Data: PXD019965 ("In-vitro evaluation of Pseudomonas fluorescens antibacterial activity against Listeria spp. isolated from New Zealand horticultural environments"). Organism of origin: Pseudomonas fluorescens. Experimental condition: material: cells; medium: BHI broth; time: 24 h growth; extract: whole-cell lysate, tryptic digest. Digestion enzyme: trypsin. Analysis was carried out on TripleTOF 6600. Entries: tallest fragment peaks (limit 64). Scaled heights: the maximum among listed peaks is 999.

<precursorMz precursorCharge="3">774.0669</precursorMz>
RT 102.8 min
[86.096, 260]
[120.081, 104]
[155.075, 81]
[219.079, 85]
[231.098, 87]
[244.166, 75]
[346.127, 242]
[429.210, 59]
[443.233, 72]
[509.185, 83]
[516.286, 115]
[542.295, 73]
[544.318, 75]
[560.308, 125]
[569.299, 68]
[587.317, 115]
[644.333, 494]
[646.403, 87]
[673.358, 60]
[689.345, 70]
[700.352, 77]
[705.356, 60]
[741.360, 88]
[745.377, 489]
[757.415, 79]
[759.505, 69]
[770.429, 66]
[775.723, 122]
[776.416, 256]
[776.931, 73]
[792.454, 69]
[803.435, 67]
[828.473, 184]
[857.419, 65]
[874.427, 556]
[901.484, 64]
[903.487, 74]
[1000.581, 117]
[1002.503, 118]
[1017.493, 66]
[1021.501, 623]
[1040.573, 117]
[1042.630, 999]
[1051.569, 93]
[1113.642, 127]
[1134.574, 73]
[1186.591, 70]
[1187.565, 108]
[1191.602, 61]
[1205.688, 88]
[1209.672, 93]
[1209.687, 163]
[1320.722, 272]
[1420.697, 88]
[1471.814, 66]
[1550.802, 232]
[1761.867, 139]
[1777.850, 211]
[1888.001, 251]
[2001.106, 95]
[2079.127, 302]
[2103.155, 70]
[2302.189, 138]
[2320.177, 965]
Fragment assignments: 244.166 (y_2) | 516.286 (y_6) | 587.317 (y_7) | 644.333 (y_8) | 745.377 (y_9) | 874.427 (y_10) | 1021.501 (y_11) | 1134.574 (y_12) | 1191.602 (y_13) | 560.308 (b_5) | 901.484 (b_8) | 1186.591 (b_12) | 569.299 (y_7-H2O) | 429.210 (y_10-NH3(2+)) | 443.233 (b_4-H2O) | 542.295 (b_5-H2O) | 2320.177 (precursor) | 86.096 (imm. L/I) | 120.081 (imm. F)
Top hit: M[Oxidation]LSIVPLMNGGGLFETGAGGSAPK 0.90
Modified residues: oxidation on M1; Chemical formula: C101H166N26O32S2; Monoisotopic mass: 2319.1603 Da; Error: +8.0 ppm; Intensity explained: 42%; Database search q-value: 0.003; Order not shown by the fragments: M1-V5, P6-M8, N9-G11, G19-A22, P23-K24